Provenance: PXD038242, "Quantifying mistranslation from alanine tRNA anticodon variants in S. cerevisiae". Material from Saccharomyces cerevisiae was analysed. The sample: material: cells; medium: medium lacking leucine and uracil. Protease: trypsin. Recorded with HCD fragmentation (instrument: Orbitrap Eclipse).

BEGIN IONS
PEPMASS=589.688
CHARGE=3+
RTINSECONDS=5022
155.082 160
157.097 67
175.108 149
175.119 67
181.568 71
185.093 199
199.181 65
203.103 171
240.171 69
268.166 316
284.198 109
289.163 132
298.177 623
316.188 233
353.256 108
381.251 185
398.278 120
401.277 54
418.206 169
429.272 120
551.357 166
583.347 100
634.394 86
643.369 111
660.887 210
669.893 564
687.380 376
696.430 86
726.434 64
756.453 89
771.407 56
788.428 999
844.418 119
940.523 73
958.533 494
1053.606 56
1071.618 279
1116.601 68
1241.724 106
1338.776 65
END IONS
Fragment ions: y1 +R (175.119); y2 +N (289.163); y3 +E (418.206); y5 +VK[Acetyl] (687.380); y6 +T (788.428); y7 +K[Acetyl] (958.533); y8 +L (1071.618); y10 +GI (1241.724); y11 +P (1338.776); y11^2+ (669.893); y12^2+ +L (726.434); b2 +TT (203.103); b3 +L (316.188); b4 +L (429.272); b6 +PG (583.347); b7 +I (696.430); y6-NH3 (771.407); y7-H2O (940.523); y8-H2O (1053.606); y11-H2O^2+ (660.887); b2-H2O (185.093); b3-H2O (298.177); a2 (175.108); a4 (401.277); internal-PG (155.082); internal-LPG (268.166); internal-LK[Acetyl] (284.198); internal-LLPG (381.251); internal-PGILK[Acetyl] (551.357)
Ranked matches:
- TTLLPGILK[Acetyl]TVK[Acetyl]ENR, probability 0.90
Protein match: Phenylalanine--tRNA ligase beta subunit (FRS1, P15624)
Protein positions: 445-459
Order taken from the database: V11-K12